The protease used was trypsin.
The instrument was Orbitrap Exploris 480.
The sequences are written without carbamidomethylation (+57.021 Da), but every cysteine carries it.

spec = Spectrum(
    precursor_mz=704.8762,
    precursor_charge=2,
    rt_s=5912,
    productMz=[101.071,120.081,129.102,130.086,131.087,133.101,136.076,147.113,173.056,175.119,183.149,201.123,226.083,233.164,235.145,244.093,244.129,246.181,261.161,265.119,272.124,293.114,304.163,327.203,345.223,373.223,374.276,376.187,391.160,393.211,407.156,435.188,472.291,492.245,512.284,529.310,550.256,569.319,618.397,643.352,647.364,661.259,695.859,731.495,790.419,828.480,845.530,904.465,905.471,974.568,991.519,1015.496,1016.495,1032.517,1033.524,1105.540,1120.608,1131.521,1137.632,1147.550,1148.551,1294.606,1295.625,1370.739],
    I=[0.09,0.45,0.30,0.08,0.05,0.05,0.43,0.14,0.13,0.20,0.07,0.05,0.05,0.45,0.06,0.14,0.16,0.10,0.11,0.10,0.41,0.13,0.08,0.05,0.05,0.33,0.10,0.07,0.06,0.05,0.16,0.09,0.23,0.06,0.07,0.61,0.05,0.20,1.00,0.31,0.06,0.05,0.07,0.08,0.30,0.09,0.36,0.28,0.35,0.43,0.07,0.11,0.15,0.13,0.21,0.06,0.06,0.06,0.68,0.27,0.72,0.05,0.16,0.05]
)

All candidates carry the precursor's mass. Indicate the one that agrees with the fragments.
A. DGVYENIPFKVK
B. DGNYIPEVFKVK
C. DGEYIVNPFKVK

Choice A, DGVYENIPFKVK.

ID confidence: very strong, 99%
Peak assignments: 147.113 (y1) | 246.181 (y2) | 374.276 (y3) | 618.397 (y5) | 845.530 (y7) | 974.568 (y8) | 1137.632 (y9) | 569.319 (y9^2+) | 647.364 (y11^2+) | 173.056 (b2) | 272.124 (b3) | 435.188 (b4) | 129.102 (y1-H2O) | 130.086 (y1-NH3) | 1120.608 (y9-NH3) | 244.129 (a3) | 226.083 (int. EN-H2O) | 244.093 (int. EN) | 265.119 (int. YE-CO) | 293.114 (int. YE) | 373.223 (int. PFK) | 407.156 (int. YEN) | 472.291 (int. PFKV) | 120.081 (imm(F)) | 136.076 (imm(Y))
Looks chimeric with: IFDQNFNPSGIR, charge 2, m/z 704.35; its peaks: 175.119 (y1) | 261.161 (b2) | 345.223 (y3) | 376.187 (b3) | 529.310 (y5) | 643.352 (y6) | 790.419 (y7) | 904.465 (y8) | 1032.517 (y9) | 1147.550 (y10)